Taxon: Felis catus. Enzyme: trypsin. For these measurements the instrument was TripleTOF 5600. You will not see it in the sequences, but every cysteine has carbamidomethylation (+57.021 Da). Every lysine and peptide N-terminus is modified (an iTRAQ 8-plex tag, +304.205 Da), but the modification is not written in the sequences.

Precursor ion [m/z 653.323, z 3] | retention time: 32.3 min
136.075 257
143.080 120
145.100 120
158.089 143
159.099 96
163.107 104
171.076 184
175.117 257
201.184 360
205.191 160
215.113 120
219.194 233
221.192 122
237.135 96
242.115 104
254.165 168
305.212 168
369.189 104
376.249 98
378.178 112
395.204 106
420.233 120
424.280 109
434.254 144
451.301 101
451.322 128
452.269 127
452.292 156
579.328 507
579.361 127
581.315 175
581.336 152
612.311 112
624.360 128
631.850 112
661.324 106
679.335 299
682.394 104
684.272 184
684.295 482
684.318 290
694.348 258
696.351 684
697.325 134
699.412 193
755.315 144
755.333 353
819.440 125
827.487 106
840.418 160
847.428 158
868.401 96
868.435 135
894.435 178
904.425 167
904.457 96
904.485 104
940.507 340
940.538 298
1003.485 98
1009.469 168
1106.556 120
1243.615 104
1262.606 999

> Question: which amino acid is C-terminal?
Arginine (R).

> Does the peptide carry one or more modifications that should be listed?
None to report.

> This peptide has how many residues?
Peptide length = 14 residues.

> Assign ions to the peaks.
{"y1 +R": 175.117, "y3 +YG": 395.204, "y5 +AI": 579.328, "y6 +D": 694.348, "y8 +AE": 894.435, "y9 +D": 1009.469, "y11 +PR": 1262.606, "b2 +FE": 581.315, "b3 +D": 696.351, "y2-NH3": 215.113, "y3-NH3": 378.178, "a1": 424.280, "int DPR": 369.189, "int PRDAED": 684.295, "imm. Y": 136.075, "intact tag": 305.212}

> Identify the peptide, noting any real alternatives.
FEDPRDAEDAIYGR - confident, 99%

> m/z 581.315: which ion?
Ion: b2. m/z: 581.315. Corresponds to the first 2 residues (FE), charge 1+.

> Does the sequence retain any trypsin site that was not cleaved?
Missed sites: 1, after R5.

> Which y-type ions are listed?
y1, y3, y5, y6, y8, y9 and y11.